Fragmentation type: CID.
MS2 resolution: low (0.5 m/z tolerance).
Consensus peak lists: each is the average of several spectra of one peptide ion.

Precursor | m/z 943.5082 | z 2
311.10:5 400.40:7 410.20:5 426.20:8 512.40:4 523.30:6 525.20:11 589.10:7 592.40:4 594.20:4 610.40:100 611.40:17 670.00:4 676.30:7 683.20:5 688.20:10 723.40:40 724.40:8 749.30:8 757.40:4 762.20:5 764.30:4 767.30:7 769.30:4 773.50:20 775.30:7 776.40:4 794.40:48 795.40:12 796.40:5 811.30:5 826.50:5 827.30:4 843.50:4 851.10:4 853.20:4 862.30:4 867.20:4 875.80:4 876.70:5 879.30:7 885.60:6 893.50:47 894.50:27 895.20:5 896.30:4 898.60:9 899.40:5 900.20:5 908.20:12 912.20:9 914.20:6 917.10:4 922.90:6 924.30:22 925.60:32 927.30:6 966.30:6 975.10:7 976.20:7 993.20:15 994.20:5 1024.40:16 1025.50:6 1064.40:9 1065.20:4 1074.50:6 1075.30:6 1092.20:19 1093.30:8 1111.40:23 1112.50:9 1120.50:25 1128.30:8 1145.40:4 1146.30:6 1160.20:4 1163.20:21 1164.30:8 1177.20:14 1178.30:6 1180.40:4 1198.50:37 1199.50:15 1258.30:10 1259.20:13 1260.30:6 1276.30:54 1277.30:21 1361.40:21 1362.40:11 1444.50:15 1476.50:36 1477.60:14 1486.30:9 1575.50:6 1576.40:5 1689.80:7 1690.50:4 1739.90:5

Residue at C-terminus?
K, lysine.

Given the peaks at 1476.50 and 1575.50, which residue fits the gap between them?
A gap of 99.00 fits valine (V), residue mass 99.07.

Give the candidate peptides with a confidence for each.
VPNVDYSSMVALPLGPVK
Assignment confidence: 99%
Competing matches: none found

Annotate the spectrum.
311.10  b3+
410.20  b4+
525.20  b5+
610.40  y6+
611.40  y6+ isotope
670.00  b6-H2O+
688.20  b6+
723.40  y7+
724.40  y7+ isotope
775.30  b7+
794.40  y8+
795.40  y8+ isotope
862.30  b8+
893.50  y9+
894.50  y9+ isotope
975.10  b9-H2O+
993.20  b9+
994.20  b9+ isotope
1024.40  y10+
1025.50  y10+ isotope
1092.20  b10+
1111.40  y11+
1112.50  y11+ isotope
1145.40  b11-H2O+
1146.30  b11-NH3+
1163.20  b11+
1164.30  b11+ isotope
1180.40  y12-H2O+
1198.50  y12+
1199.50  y12+ isotope
1258.30  b12-H2O+
1276.30  b12+
1277.30  b12+ isotope
1361.40  y13+
1362.40  y13+ isotope
1476.50  y14+
1477.60  y14+ isotope
1486.30  b14+
1575.50  y15+
1576.40  y15+ isotope
1689.80  y16+

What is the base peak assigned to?
What appears at m/z 610.40 is y6+, namely the last 6 residues (PLGPVK), charge 1+.

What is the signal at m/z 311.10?
m/z 311.10 is due to b3+, that is, the first 3 residues (VPN), charge 1+.

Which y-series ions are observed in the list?
y6, y7, y8, y9, y10, y11, y12, y13, y14, y15 and y16.